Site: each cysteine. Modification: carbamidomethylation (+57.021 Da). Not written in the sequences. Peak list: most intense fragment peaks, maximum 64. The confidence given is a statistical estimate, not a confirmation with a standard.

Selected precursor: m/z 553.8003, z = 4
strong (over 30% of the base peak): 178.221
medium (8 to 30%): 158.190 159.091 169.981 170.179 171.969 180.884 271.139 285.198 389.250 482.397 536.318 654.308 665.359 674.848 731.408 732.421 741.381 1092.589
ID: KFVADGIFK[GG]AELNEFLTR
Estimated probability: 0.85
Could also be: another sequence or form (0.15)
Calculated mass: 2211.1688 Da
Error: +1.5 ppm
Intensity explained: 24%
Neutral mass: 2211.172 Da
Fragment annotation:
389.250: y3+
536.318: y4+
665.359: y5+
731.408: b7+
741.381: y11++

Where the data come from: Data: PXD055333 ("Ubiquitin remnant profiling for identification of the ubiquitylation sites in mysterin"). Organism: Homo sapiens. Sample conditions: strain: HEK293T; material: cells; genotype: mysterin RING finger mutant (H4014N) overexpression; extract: K-ε-GG ubiquitin remnant peptide enrichment. Cleavage enzyme: trypsin. Spectra were acquired by HCD fragmentation; the instrument was Orbitrap Fusion Lumos.